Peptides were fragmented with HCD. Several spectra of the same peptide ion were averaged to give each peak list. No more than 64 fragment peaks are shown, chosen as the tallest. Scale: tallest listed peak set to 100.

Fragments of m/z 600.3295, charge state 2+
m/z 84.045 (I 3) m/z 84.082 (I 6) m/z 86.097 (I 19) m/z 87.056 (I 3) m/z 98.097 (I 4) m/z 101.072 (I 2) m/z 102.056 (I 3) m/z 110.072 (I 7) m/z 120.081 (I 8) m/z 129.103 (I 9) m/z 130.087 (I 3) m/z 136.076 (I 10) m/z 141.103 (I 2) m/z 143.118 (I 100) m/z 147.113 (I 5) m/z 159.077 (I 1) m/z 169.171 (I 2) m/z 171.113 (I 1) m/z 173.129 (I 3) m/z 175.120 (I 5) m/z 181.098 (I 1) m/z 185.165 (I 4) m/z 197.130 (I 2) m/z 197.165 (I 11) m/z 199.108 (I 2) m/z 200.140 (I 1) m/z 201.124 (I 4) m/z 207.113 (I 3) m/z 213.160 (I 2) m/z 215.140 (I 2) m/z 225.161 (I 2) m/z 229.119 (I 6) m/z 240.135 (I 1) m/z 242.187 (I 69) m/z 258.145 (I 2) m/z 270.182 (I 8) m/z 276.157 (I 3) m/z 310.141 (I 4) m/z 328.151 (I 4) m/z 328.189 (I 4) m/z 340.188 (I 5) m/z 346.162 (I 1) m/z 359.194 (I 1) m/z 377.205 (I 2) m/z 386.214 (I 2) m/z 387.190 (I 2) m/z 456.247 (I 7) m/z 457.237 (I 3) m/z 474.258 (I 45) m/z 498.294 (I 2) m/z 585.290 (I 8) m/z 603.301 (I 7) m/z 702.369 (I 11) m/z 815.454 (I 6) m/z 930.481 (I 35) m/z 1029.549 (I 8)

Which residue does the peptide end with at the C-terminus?
Lysine (K)

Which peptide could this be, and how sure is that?
(+57.02)-LVDIVEPTEK
Conf.: firm, 99%

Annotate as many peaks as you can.
84.05 immonium E-H2O
84.08 immonium K-NH3
86.10 immonium L/I
102.06 immonium E
129.10 y1-H2O+
130.09 y1-NH3+
143.12 a1+
147.11 y1+
171.11 b1+
181.10 int. PT-H2O
185.17 int. IV-CO
199.11 int. PT
201.12 int. DI-CO
213.16 int. IV
229.12 int. DI
242.19 a2+
258.15 y2-H2O+
270.18 b2+
276.16 y2+
310.14 int. EPT-H2O
328.15 int. EPT
328.19 int. VDI
359.19 y3-H2O+
377.21 y3+
456.25 y4-H2O+
457.24 int. DIVE
474.26 y4+
498.29 b4+
585.29 y5-H2O+
603.30 y5+
702.37 y6+
815.45 y7+
930.48 y8+
1029.55 y9+